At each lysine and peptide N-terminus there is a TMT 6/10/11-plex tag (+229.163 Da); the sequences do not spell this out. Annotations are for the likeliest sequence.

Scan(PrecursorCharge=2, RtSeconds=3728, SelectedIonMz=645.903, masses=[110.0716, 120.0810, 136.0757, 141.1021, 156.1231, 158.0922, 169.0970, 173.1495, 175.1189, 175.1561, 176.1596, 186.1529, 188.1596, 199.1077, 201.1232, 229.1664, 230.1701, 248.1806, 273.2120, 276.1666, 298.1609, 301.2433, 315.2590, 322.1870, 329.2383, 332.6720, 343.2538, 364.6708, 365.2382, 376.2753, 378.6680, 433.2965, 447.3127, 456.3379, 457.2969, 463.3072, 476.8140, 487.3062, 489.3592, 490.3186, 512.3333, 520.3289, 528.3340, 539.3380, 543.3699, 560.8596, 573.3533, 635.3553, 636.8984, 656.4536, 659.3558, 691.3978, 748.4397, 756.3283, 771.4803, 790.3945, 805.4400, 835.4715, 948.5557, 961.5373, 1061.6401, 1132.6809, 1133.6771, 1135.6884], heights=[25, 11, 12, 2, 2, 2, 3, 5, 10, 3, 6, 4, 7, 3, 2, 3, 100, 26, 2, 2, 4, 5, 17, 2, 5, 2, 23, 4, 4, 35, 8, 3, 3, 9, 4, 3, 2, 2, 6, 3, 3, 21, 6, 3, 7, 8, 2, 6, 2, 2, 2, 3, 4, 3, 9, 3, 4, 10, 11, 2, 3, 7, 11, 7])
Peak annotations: 376.28 y1, 463.31 y2, 520.33 y3, 635.36 y4, 748.44 y5, 835.47 y6, 948.56 y7, 343.25 b1, 456.34 b2, 543.37 b3, 656.45 b4, 771.48 b5, 315.26 a1, 636.90 parent-H2O^2+, 230.17 tag ion
Match: IISLDGSK
Confidence in the match: 99%
Other contenders: none
Modified residues: only the fixed ones
Formula: C52[13C]8H105N11[15N]2O17
Matched intensity: 50%
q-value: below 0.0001
Protein: Homer scaffold protein 1 (HOMER1, F7AFV9)
Organism: Equus caballus
Observed mass: 1289.791 Da
Residues whose order the peaks leave open: none

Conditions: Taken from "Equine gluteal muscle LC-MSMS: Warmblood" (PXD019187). The analysed material came from Equus caballus. Peptides were generated by digestion with trypsin. Acquisition instrument: Q Exactive HF.